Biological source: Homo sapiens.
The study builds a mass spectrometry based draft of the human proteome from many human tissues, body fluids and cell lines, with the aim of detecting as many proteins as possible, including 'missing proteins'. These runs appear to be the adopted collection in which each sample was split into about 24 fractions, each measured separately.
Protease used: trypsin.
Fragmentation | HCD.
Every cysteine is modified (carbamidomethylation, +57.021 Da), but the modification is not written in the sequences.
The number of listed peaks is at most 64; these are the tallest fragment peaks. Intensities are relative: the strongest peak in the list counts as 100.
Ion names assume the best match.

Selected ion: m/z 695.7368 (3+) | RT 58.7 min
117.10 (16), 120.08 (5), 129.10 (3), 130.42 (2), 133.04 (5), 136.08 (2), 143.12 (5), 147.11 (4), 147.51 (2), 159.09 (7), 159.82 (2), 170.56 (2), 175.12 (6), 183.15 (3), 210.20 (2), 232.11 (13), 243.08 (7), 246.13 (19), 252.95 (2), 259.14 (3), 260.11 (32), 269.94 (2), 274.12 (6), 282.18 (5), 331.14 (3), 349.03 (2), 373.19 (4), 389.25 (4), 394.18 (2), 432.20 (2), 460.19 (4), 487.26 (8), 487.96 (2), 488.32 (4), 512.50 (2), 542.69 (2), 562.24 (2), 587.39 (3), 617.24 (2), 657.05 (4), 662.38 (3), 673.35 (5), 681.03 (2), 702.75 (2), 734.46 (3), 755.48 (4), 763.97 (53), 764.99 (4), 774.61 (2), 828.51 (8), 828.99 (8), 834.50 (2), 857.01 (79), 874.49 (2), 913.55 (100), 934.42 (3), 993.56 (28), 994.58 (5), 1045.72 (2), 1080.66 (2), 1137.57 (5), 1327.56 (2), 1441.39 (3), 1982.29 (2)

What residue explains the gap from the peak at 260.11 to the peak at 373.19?
Observed 113.08, residue mass 113.08, matched to leucine or isoleucine (L/I).

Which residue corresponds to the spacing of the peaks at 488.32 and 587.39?
Delta = 99.07; match: valine (V) (residue mass 99.07).

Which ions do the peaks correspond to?
175.12,y1 +R
389.25,y3 +LT
488.32,y4 +V
587.39,y5 +V
734.46,y6 +F
763.97,y13(2+)
857.01,y15(2+) +GE
913.55,y16(2+) +L
993.56,y17(2+) +C
260.11,b2 +VC
373.19,b3 +L
259.14,y2-NH3
232.11,a2
246.13,int. CL-CO
274.12,int. CL
282.18,int. PLA
331.14,int. CLG
120.08,imm(F)
133.04,imm(C(cam))

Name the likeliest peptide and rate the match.
VCLGEPLARLELFVVLTR
Probability: 0.99
Lower-ranked matches: none

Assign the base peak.
That peak, m/z 913.55, is y16(2+): the last 16 residues (LGEPLARLELFVVLTR), charge 2+.